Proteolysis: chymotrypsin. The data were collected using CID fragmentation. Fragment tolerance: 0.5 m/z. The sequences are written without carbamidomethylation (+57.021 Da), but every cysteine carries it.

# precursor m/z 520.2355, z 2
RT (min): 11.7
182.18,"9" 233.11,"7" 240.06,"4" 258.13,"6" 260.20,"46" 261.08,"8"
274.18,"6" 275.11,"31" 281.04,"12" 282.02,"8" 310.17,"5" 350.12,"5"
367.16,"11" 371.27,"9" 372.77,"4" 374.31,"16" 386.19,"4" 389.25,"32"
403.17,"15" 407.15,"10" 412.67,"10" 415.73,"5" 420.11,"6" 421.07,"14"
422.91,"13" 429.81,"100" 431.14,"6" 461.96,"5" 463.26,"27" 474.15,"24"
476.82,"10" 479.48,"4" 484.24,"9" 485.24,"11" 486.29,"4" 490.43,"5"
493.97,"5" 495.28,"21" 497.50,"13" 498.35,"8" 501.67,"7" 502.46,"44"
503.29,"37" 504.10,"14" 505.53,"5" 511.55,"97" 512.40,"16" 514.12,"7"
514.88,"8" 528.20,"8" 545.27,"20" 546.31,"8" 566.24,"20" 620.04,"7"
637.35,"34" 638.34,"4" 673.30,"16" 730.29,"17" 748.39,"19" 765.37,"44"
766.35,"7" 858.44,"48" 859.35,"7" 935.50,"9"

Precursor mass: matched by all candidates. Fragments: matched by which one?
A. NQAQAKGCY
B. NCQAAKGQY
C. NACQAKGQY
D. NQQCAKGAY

B, namely NCQAAKGQY.

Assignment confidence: firm
Explained peaks:
y1	182.18
y2	310.17
y3	367.16
y4	495.28
y5	566.24
y6	637.35
y7	765.37
y8++	463.26
b2	275.11
b3	403.17
b4	474.15
b5	545.27
b6	673.30
b7	730.29
b8	858.44
b8++	429.81
y3-NH3	350.12
y7-NH3	748.39
b2-NH3	258.13
b3-NH3	386.19
b5-NH3	528.20
p-H2O++	511.55
b5 iso1	546.31
y6 iso1	638.34
y7 iso1	766.35
b8 iso1	859.35